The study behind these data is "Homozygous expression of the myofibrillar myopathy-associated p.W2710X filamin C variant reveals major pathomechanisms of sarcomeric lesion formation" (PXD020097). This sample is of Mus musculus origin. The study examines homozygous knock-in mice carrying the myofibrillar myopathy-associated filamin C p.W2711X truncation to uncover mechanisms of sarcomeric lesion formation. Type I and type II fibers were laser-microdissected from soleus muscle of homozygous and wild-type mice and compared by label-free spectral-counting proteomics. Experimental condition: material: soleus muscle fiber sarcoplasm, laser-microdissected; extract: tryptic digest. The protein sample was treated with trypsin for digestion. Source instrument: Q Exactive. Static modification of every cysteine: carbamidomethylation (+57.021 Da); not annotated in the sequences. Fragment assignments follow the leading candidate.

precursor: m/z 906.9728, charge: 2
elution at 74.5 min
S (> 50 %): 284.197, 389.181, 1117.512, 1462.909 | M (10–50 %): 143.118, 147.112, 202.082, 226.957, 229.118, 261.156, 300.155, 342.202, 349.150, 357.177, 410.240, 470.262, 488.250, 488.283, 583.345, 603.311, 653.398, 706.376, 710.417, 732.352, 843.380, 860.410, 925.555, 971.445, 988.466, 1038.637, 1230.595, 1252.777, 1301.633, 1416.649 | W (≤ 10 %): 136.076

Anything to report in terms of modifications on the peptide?
No modifications to list.

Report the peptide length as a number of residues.
16 residues in total.

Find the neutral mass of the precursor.
That works out to 1811.931 Da: (m/z − 1.00728) × 2.

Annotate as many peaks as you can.
m/z 143.118: a2
m/z 147.112: y1
m/z 229.118: LD internal
m/z 261.156: y2
m/z 284.197: b3
m/z 300.155: LDA internal
m/z 342.202: ILD internal
m/z 488.283: y4
m/z 583.345: b6
m/z 603.311: y5
m/z 732.352: y6
m/z 843.380: y7-17
m/z 860.410: y7
m/z 971.445: y8-17
m/z 988.466: y8
m/z 1117.512: y9
m/z 1230.595: y10
m/z 1301.633: y11
m/z 1416.649: y12

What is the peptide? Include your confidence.
GIILDALEQQEDNINK
Posterior probability: 0.99

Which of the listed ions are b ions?
b3 and b6.